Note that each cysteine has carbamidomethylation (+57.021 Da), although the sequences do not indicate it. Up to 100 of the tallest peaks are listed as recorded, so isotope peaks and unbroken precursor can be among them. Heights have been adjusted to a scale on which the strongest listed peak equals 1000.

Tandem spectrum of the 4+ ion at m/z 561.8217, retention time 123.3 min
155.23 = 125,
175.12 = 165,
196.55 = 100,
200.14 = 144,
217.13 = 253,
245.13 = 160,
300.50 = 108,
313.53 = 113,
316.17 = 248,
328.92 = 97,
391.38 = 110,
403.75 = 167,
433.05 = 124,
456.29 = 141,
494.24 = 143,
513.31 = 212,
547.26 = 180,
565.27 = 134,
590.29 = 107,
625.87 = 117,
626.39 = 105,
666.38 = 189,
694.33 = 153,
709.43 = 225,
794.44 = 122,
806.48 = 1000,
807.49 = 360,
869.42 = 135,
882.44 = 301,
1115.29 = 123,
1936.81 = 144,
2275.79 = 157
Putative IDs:
- EAGVHAFLGIPFAKPPVGPALR (0.90)
Chemical formula: C107H166N28O25
Theoretical neutral mass: 2243.2579 Da
Bond coverage: 8 of 21
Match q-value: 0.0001
Neutral mass: 2243.258 Da
Labelled peaks: 175.12 = y1, 200.14 = internal AK, 217.13 = internal PF-CO, 245.13 = internal PF, 316.17 = internal PFA, 403.75 = y8(2+), 456.29 = y4, 494.24 = b5, 513.31 = y5, 547.26 = b6-H2O, 565.27 = b6, 694.33 = b7-H2O, 709.43 = y7, 806.48 = y8, 807.49 = y8 M+1, 882.44 = b9

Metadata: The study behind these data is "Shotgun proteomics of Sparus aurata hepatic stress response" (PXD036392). This sample is of Sparus aurata origin. Sample details: material: liver; trial: overcrowding; time: 54 days. Proteins were digested with trypsin. Recorded on Q Exactive.